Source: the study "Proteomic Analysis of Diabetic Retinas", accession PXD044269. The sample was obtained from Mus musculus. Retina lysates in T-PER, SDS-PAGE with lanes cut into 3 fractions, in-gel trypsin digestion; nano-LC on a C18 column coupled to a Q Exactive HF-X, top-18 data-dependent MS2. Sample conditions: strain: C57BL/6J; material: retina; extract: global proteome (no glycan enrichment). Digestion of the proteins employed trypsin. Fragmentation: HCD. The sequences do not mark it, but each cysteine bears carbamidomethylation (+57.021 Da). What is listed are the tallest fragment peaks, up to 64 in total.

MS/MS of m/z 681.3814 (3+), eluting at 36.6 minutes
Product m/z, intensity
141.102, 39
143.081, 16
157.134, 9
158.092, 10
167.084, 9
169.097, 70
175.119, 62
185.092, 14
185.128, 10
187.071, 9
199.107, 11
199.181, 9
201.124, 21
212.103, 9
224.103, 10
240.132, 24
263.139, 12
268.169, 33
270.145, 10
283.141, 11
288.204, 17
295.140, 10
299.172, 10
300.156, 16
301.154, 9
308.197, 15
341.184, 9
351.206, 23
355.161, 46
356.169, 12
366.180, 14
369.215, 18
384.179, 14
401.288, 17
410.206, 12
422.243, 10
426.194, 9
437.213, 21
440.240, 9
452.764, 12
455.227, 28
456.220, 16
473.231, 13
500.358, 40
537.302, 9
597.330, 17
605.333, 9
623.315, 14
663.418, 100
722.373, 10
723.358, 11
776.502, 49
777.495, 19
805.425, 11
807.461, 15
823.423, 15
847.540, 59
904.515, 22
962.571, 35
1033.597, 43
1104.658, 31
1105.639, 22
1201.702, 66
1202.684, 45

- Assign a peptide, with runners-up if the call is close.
  AAGTTAPAVTPAADALYVLLR
Estimated confidence: 0.99
Competing matches: none close

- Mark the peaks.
  141.10: int(AP-CO)
143.08: b_2
157.13: int(AL-CO)
158.09: y_1-NH3
169.10: int(AP)
175.12: y_1
185.13: int(AL)
187.07: int(AD)
199.11: int(TP)
201.12: int(VT)
263.14: int(YV)
270.15: int(TAP)
283.14: b_4-H2O
288.20: y_2
300.16: int(DAL)
301.15: b_4
341.18: int(TAPA)
355.16: int(PAAD)
369.22: int(PAVT)
401.29: y_3
455.23: b_6-H2O
473.23: b_6
500.36: y_4
537.30: int(PAVTPA)
623.32: b_8-H2O
663.42: y_5
722.37: b_9-H2O
776.50: y_6
823.42: b_10-H2O
847.54: y_7
962.57: y_8
1033.60: y_9
1104.66: y_10
1201.70: y_11